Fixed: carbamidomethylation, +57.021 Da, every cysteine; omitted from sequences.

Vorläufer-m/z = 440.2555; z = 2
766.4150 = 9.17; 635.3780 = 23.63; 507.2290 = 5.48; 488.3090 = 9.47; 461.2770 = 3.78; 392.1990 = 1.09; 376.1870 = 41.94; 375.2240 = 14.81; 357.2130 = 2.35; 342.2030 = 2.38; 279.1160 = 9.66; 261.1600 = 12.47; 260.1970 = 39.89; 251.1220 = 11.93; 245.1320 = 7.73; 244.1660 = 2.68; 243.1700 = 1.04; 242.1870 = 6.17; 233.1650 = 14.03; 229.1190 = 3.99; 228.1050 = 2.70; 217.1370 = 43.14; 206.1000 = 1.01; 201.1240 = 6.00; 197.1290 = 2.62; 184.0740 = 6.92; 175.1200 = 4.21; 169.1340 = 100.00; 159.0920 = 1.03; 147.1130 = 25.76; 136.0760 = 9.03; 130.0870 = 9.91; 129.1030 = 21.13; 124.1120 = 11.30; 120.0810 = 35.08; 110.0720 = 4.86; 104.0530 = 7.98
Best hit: LMFLDLK
Assignment confidence: 99%
Modified residues: none; Chemical formula: C42H70N8O10S; Protein: Lysyl-tRNA synthetase (NCU00931, V5IRA4); Position in protein: 105-111; Measured neutral mass: 878.496 Da
What each peak is:
- imm(M), 104.0530
- imm(F), 120.0810
- y1-18, 129.1030
- y1-17, 130.0870
- y1, 147.1130
- int LD-28, 201.1240
- a2, 217.1370
- int LD, 229.1190
- int FL-28, 233.1650
- y2-18, 242.1870
- y2-17, 243.1700
- b2, 245.1320
- int MF-28, 251.1220
- y2, 260.1970
- int FL, 261.1600
- int MF, 279.1160
- int LDL, 342.2030
- y3-18, 357.2130
- y3, 375.2240
- int FLD, 376.1870
- b3, 392.1990
- y4, 488.3090
- int MFLD, 507.2290
- y5, 635.3780
- y6, 766.4150

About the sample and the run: The sample was obtained from Neurospora crassa. Conditions of this sample: strain: FGSC 2489; genotype: wild type; medium: Vogel's salts, pre-grown on 2% sucrose; treatment: D-galacturonic acid + L-rhamnose; dose: 1 mM each; time: 2 minute. Proteolysis was carried out with trypsin. MS instrument: Q Exactive.